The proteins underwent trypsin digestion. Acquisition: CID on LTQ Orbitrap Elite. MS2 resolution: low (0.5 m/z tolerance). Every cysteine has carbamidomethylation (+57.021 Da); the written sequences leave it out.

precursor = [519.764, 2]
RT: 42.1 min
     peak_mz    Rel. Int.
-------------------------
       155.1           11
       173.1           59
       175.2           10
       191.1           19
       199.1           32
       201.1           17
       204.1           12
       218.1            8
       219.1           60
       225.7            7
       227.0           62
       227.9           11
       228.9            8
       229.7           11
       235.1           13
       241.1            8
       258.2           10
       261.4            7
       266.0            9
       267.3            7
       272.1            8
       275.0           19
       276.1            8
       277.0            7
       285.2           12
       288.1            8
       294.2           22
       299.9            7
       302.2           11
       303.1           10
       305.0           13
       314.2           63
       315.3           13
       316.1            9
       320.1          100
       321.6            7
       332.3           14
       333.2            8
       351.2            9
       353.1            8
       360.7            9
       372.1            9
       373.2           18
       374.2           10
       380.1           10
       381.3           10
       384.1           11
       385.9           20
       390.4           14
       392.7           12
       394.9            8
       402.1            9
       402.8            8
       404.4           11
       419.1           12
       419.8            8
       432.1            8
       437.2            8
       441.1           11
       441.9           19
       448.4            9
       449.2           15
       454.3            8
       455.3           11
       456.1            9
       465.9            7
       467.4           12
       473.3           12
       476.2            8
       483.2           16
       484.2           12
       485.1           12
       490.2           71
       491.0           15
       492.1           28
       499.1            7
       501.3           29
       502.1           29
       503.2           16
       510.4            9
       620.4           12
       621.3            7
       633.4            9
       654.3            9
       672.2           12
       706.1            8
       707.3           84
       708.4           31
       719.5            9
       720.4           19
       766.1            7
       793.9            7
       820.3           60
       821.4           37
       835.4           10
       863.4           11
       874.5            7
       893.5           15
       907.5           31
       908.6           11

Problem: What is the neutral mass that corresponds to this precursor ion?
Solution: Computed: 1037.513 Da. Method: (m/z − 1.00728) × 2.

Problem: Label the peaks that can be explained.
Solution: a2 191.1, b2-H2O or y2-NH3 201.1, y2 218.1, b2 219.1, b3-H2O 314.2, y4-NH3 373.2, y4 390.4, y9²⁺ 454.3, y5-H2O 501.3, y6 620.4, y7 707.3, y7 isotope 708.4, b7 720.4, y8 820.3, b9-H2O 874.5, y9 907.5, y9 isotope 908.6

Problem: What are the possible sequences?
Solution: MSLSTEATAK
Chance of being right: 99%
Alternative assignments: none found